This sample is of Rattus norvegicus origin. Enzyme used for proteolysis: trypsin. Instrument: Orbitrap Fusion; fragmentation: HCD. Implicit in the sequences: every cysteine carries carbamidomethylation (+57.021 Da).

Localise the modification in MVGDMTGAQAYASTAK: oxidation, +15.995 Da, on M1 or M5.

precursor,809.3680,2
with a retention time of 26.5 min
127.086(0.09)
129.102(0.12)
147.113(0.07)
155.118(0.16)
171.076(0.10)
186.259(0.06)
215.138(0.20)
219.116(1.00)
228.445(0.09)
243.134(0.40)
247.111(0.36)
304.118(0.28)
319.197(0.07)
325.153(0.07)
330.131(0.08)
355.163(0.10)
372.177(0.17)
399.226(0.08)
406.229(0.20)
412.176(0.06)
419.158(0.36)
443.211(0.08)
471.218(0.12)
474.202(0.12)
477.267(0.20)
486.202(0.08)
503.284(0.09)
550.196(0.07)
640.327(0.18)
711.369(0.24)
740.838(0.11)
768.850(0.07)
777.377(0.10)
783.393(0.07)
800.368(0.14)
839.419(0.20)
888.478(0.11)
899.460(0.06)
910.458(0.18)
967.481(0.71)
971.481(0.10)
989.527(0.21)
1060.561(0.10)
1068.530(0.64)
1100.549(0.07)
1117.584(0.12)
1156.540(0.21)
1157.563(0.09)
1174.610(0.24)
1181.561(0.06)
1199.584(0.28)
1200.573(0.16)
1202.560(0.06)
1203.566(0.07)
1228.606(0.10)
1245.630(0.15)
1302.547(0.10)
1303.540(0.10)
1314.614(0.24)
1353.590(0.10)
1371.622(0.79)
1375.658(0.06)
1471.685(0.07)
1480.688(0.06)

The location is M1: M(ox)VGDMTGAQAYASTAK. The signal assigned to b2 at 247.111, b4 at 419.158 and y14 at 1371.622 is compatible with M1 and not with M5.

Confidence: 99%
Peak annotations:
129.10: y1-H2O
147.11: y1
219.12: a2
247.11: b2
319.20: y3
355.16: b4-CH4SO
406.23: y4
419.16: b4
477.27: y5
486.20: b5-CH4SO
550.20: b5
640.33: y6
711.37: y7
800.37: precursor-H2O²⁺
839.42: y8
910.46: y9
967.48: y10
1068.53: y11
1181.56: y12-H2O
1199.58: y12
1314.61: y13
1353.59: y14-H2O
1371.62: y14